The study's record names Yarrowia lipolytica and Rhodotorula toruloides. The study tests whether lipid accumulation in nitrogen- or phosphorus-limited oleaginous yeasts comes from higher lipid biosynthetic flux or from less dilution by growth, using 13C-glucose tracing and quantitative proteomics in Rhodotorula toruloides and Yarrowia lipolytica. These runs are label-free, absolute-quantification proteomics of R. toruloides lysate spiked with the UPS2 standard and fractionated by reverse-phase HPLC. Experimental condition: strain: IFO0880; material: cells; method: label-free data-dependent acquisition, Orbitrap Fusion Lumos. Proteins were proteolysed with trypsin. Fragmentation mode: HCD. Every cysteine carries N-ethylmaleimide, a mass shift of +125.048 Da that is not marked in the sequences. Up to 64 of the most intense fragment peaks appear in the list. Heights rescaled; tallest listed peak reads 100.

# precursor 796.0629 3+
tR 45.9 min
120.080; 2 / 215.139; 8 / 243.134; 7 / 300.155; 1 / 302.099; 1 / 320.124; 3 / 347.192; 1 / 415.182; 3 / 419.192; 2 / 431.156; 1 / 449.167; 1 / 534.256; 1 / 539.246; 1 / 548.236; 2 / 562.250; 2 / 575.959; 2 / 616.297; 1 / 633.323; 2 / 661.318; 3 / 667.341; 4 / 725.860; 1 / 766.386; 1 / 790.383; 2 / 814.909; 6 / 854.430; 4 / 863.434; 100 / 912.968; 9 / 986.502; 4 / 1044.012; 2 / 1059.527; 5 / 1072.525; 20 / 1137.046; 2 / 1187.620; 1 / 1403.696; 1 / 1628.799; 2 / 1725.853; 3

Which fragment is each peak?
347.19 is y3 +AEK; 1059.53 is y10; 1187.62 is y11 +K; 1403.70 is y13 +SE; 766.39 is y14++ +Q; 1628.80 is y15 +P; 814.91 is y15++; 1725.85 is y16 +P; 863.43 is y16++; 912.97 is y17++ +V; 986.50 is y18++ +F; 1044.01 is y19++ +D; 1072.53 is y20++ +G; 1137.05 is y21++ +E; 243.13 is b2 +LE; 300.16 is b3 +G; 415.18 is b4 +D; 562.25 is b5 +F; 661.32 is b6 +V; 854.43 is y16-H2O++; 215.14 is a2; 534.26 is a5; 633.32 is a6; 790.38 is p-NH3+++; 302.10 is internal EGD; 320.12 is internal GDF; 419.19 is internal GDFV; 449.17 is internal EGDF; 539.25 is internal PPQSE; 667.34 is internal PPQSEK; 120.08 is Imm-F

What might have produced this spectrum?
LEGDFVPPQSEKPTGQESLAEK
Match confidence: almost certain, 99%

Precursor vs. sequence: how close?
The mass error is -1.3 ppm, as the calculated m/z is 796.0639.

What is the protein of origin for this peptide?
Valine--tRNA ligase, mitochondrial (AAT19DRAFT_16528, A0A2T0A3L0, Rhodotorula toruloides), residues 827 to 848 (other genes whose proteins hold it: 2).

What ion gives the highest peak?
m/z: 863.434 | Ion: y16++ | Description: the last 16 residues (PPQSEKPTGQESLAEK), charge 2+

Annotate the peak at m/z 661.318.
At m/z 661.318: b6, corresponding to the first 6 residues (LEGDFV), charge 1+.